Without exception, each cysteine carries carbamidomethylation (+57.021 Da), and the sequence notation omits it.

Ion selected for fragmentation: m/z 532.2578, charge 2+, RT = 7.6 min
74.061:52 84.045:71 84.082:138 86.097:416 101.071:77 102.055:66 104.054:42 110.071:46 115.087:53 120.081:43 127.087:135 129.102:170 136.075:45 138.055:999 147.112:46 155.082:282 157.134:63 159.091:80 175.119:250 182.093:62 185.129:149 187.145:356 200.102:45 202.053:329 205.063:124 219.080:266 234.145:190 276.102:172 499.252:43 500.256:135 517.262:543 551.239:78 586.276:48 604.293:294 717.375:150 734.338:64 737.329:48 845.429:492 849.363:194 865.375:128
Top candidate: AM(+15.99)GALSPGESK
How sure: secure, 99%
Close rivals: -
PTMs: oxidation on M2; Formula: C43H74N12O17S; Precursor error: -0.5 ppm; Bonds covered: 7 of 10; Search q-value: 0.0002; Observed mass: 1062.501 Da
Assigned peaks: E-H2O immonium 84.045; K-NH3 immonium 84.082; L/I immonium 86.097; E immonium 102.055; M immonium 104.054; y1-H2O 129.102; y1 147.112; b2-CH4SO 155.082; b2 219.080; y2 234.145; b3 276.102; y5-H2O 499.252; p-CH4SO²⁺ 500.256; y5 517.262; y6-H2O 586.276; y6 604.293; y7 717.375; y9 845.429

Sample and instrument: Sample: Myxococcus xanthus DK 1622. Sample details: strain: DK1622 derivative. Enzymatic digestion was performed using trypsin. Note that the instrument was Q Exactive.